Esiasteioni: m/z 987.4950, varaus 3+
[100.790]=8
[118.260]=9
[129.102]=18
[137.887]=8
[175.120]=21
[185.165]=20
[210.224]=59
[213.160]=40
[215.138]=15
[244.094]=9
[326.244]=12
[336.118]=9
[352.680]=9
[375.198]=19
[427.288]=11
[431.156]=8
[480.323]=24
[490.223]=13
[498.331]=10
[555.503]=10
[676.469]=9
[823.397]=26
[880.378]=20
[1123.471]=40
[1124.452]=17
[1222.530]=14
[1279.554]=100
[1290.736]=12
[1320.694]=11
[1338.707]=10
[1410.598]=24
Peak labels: 175.120 [y1 +R] | 375.198 [y3 +AE] | 490.223 [y4 +D] | 880.378 [y7 +DQF] | 1123.471 [y9 +NE] | 1222.530 [y10 +V] | 1279.554 [y11 +G] | 1410.598 [y12 +M] | 213.160 [b2 +VI] | 326.244 [b3 +L] | 427.288 [b4 +T] | 498.331 [b5 +A] | 1338.707 [b13] | 480.323 [b5-18] | 1320.694 [b13-18] | 185.165 [a2] | 215.138 [internal LT] | 244.094 [internal NE]
Peptide: VILTAPGKNEDVTIVMGVNEDQFDAER [near certain, 99%]
Modifications: none | Calculated monoisotopic mass: 2959.4597 Da | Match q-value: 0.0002 | Protein match: Glyceraldehyde-3-phosphate dehydrogenase 2 (gapB, O34425) | Organism: Bacillus subtilis | Measured neutral mass: 2959.463 Da | Residues whose order the peaks leave open: V1-I2, P6-T13, I14-V15, N19-E20, D21-F23, A25-E26

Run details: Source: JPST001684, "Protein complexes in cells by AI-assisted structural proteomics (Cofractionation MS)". Taxonomy: Bacillus subtilis subsp. subtilis str. 168. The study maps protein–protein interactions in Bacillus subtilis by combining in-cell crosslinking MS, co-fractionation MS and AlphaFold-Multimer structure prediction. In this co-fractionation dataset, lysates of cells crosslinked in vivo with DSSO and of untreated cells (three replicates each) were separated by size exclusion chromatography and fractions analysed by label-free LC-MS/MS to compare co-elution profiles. Sample details: strain: 168. Digestion protease: trypsin. Instrument of acquisition: Q Exactive.